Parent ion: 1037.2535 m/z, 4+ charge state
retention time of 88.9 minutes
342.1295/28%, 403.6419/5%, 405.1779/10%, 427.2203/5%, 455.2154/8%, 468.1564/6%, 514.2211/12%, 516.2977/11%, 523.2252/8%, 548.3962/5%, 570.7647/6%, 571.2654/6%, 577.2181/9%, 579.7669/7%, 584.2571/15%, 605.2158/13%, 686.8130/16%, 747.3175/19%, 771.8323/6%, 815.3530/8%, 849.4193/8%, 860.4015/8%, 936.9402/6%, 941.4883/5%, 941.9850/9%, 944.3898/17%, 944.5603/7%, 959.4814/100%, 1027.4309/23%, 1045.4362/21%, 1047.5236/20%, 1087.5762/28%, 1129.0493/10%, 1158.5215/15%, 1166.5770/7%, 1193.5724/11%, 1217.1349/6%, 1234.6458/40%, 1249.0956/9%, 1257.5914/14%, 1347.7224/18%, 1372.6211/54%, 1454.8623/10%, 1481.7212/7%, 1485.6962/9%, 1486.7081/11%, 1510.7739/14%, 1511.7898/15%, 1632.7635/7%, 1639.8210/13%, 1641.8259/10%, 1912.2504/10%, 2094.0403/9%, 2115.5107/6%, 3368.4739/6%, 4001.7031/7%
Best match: (+57.02)-SYC(+57.02)HPIETLVDIFQEYPDEIEYIFKPSC(+57.02)VPLMR [unlikely, 35%] / SYC(+57.02)H(+57.02)PIETLVDIFQEYPDEIEYIFKPSC(+57.02)VPLMR [unlikely, 25%]
Neutral mass: 4144.985 Da
Matched peaks, assuming the first:
342.1295	internal PDE
405.1779	internal FQE
455.2154	internal PDEI
468.1564	b3
514.2211	b8-H2O^2
516.2977	y4
523.2252	b8^2
570.7647	b9-H2O^2
571.2654	b9-H2O^2+i
577.2181	a4
579.7669	b9^2
584.2571	internal PDEIE
605.2158	b4
686.8130	b11^2
747.3175	internal PDEIEY
815.3530	b6
936.9402	b15-NH3^2
941.4883	y15^2
941.9850	y15^2+i
944.3898	b7
959.4814	y8
1027.4309	b8-H2O
1045.4362	b8
1047.5236	y17^2
1087.5762	y9
1129.0493	y18^2
1158.5215	b9
1193.5724	y19^2
1234.6458	y10
1249.0956	y20-NH3^2
1257.5914	b10
1347.7224	y11
1372.6211	b11
1485.6962	b12
1486.7081	b12+i
1510.7739	y12
1511.7898	y12+i
1632.7635	b13
1639.8210	y13
2094.0403	y17

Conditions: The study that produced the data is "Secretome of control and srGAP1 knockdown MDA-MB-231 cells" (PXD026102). Source organism: Homo sapiens. Conditioned medium collected after 48 h, concentrated and buffer-exchanged, then TCA/acetone precipitated, reduced, alkylated and trypsin digested, with C18 desalting; nanoLC C18 120-min gradient, Q Exactive HF, data-dependent top-20 HCD. The sample: strain: MDA-MB-231; material: conditioned medium (secretome); health: breast cancer; time: 48 h conditioning. Protein cleavage by trypsin. Instrument of acquisition: Q Exactive HF.